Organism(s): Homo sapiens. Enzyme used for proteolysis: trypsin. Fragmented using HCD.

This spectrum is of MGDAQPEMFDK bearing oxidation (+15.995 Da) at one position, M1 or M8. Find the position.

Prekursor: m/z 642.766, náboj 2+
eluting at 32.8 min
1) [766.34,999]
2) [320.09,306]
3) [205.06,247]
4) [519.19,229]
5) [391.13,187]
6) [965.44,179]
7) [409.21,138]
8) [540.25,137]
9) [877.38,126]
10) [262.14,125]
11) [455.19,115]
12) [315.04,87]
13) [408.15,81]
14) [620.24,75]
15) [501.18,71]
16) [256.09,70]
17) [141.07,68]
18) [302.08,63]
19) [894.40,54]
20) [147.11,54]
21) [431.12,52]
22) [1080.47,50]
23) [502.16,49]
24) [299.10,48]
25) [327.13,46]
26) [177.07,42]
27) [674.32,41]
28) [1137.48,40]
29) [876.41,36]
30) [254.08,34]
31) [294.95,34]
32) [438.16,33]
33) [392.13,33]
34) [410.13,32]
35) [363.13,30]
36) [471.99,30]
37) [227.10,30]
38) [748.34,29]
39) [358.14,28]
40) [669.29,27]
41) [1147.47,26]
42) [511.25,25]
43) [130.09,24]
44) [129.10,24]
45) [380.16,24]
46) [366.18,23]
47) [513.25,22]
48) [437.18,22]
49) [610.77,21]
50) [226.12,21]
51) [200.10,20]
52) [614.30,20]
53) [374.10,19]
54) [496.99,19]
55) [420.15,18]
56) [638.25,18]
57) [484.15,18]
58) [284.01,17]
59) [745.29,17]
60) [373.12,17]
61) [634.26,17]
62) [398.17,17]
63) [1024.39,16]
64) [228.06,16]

site: M1 | peptide: M[Oxidation]GDAQPEMFDK. The ions b2 at 205.06, b3 at 320.09 and y6 at 766.34 fit M1 and not M8.

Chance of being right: 99%
Peak annotations: 129.10 y1-H2O, 130.09 y1-NH3, 141.07 b2-CH4SO, 147.11 y1, 177.07 a2, 200.10 int AQ, 205.06 b2, 226.12 int QP, 227.10 int PE, 256.09 b3-CH4SO, 262.14 y2, 302.08 b3-H2O, 320.09 b3, 327.13 b4-CH4SO, 358.14 int PEM, 363.13 a4, 373.12 b4-H2O, 391.13 b4, 409.21 y3, 455.19 b5-CH4SO, 501.18 b5-H2O, 502.16 b5-NH3, 519.19 b5, 540.25 y4, 610.77 prec-CH4SO++, 620.24 int PEMFD, 634.26 prec-NH3++, 669.29 y5, 745.29 b7, 748.34 y6-H2O, 766.34 y6, 877.38 y7-NH3, 894.40 y7, 965.44 y8, 1080.47 y9, 1137.48 y10